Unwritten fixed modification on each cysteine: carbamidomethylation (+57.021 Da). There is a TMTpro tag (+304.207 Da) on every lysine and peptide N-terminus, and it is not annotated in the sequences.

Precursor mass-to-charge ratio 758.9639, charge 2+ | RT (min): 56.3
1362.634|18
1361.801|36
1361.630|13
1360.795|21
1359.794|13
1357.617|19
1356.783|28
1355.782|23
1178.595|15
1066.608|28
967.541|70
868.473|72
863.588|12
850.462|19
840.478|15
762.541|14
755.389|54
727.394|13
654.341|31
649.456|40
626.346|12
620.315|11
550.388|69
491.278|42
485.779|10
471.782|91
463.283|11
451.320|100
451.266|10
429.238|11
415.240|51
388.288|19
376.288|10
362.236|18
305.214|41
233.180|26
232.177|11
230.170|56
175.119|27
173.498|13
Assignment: GEYTLVVK (very high, 99%)
Calculated monoisotopic mass: 1515.9158 Da
Mass error: -1.7 ppm
Share of listed intensity explained: 55%
Fragment assignments: {"y1+": 451.32, "y2+": 550.39, "y3+": 649.46, "y4+": 762.54, "y5+": 863.59, "b1+": 362.24, "b2+": 491.28, "b3+": 654.34, "b4+": 755.39, "b5+": 868.47, "b6+": 967.54, "b7+": 1066.61, "b5-H2O+": 850.46, "a2+": 463.28, "a3+": 626.35, "a4+": 727.39, "a5+": 840.48, "tag ion": 305.21}

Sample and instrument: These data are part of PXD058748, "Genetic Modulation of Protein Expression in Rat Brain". In terms of species, the sample is from Rattus norvegicus. Sample details: material: whole brain. Proteolytic enzyme: trypsin. Measured on Orbitrap Fusion (HCD).